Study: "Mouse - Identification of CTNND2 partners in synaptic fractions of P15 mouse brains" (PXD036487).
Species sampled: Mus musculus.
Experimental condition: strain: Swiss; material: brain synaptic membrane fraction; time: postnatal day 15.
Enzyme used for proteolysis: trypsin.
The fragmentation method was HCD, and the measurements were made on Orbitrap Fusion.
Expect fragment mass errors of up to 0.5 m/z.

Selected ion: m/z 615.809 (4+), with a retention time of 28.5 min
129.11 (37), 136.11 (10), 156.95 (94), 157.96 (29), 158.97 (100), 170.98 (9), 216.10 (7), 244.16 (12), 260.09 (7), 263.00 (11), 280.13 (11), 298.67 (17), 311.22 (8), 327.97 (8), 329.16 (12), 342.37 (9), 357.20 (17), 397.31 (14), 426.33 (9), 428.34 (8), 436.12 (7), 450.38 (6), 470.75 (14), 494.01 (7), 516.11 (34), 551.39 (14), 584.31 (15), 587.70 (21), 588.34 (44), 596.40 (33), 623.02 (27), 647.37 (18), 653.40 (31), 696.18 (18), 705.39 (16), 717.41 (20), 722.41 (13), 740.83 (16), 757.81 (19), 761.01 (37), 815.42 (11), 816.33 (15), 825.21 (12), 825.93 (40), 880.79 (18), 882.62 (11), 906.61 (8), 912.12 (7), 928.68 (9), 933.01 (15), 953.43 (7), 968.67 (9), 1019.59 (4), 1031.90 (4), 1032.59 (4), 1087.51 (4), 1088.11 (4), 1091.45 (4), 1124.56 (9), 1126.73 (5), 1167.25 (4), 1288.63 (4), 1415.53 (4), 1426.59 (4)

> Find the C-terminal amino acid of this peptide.
Lysine (K)

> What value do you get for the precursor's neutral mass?
Taking the proton mass 1.00728 off the m/z and then multiplying by 4 gives 2459.207 Da.

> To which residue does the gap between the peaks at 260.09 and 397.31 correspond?
The separation is 137.22, consistent with histidine (H) at residue mass 137.06.

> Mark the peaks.
129.11,y1-H2O
136.11,Imm-Y
260.09,y2
298.67,b6²⁺
329.16,a3
342.37,b7²⁺
357.20,b3
397.31,y3
428.34,b4
436.12,y10³⁺
470.75,b9²⁺
596.40,b6
653.40,y10²⁺
717.41,y11²⁺
761.01,y12²⁺
825.21,y13²⁺
933.01,y15²⁺
968.67,y16²⁺
1032.59,b18²⁺
1288.63,y10-NH3

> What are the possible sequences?
VKEAPASQESQFTDRYPEHLK - 99%